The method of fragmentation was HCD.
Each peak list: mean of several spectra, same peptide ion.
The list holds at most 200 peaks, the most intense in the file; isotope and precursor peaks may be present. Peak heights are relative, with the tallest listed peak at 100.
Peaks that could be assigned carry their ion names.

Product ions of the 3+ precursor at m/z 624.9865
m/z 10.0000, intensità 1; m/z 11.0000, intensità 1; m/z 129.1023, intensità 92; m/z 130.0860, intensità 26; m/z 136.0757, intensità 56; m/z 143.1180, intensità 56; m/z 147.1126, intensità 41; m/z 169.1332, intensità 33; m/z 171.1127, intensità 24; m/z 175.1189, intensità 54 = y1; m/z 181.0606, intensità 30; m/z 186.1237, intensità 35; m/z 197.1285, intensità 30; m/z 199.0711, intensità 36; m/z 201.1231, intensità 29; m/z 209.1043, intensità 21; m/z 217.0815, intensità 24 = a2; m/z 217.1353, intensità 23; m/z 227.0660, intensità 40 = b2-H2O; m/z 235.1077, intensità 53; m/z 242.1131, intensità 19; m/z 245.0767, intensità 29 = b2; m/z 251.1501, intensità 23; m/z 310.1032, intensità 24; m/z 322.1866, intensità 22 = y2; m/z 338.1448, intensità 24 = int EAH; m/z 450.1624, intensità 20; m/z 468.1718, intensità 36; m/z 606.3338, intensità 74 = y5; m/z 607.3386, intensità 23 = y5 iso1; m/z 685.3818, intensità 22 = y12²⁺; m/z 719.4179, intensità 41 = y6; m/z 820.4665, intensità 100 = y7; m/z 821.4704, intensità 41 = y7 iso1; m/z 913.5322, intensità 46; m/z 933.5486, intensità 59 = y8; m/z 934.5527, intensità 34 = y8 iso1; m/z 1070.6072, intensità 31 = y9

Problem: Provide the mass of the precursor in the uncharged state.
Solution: Mass (neutral) 1871.938 Da, computed as (m/z − 1.00728) × 3.

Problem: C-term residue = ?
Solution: R = arginine.

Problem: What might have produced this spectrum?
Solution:
- EDTGTVEAHLTLGNLFR 99%

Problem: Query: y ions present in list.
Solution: y1, y2, y5, y6, y7, y8, y9 and y12.